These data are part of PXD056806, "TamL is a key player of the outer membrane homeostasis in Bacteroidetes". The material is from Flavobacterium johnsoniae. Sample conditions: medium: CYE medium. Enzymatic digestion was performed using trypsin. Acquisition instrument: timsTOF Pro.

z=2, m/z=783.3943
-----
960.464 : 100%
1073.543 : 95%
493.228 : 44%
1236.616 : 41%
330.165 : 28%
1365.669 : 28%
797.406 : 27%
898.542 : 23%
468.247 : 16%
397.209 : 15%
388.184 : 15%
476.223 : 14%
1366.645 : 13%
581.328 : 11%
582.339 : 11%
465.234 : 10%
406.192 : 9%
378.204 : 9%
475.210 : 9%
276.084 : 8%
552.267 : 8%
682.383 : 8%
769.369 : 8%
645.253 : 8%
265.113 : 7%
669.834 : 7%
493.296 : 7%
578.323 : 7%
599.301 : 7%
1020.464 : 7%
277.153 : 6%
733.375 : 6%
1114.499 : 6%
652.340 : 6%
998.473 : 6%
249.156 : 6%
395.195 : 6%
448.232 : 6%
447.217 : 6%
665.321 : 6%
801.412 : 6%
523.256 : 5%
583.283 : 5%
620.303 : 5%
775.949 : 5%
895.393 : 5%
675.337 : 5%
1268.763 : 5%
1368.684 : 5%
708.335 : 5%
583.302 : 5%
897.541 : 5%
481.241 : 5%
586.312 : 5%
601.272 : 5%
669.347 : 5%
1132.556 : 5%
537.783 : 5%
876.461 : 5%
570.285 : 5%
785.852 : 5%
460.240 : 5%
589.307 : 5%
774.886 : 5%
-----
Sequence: TVEYIYDTIASYK
ID confidence: firm
Modified residues: none
Chemical formula: C73H108N14O24
Monoisotopic mass: 1564.7661 Da
Mass error: +5.1 ppm
Explained intensity: 58%
Cleavages seen: 9 of 12
Precursor neutral mass: 1564.774 Da
Order taken from the database: T1-V2, S11-K13
Fragment matches: 960.464 is y8 | 1073.543 is y9 | 493.228 is b4 | 1236.616 is y10 | 330.165 is b3 | 1365.669 is y11 | 797.406 is y7 | 468.247 is y4 | 397.209 is y3 | 581.328 is y5 | 465.234 is a4 | 475.210 is b4-H2O | 682.383 is y6 | 769.369 is b6 | 277.153 is internal YI | 774.886 is precursor-NH3^2+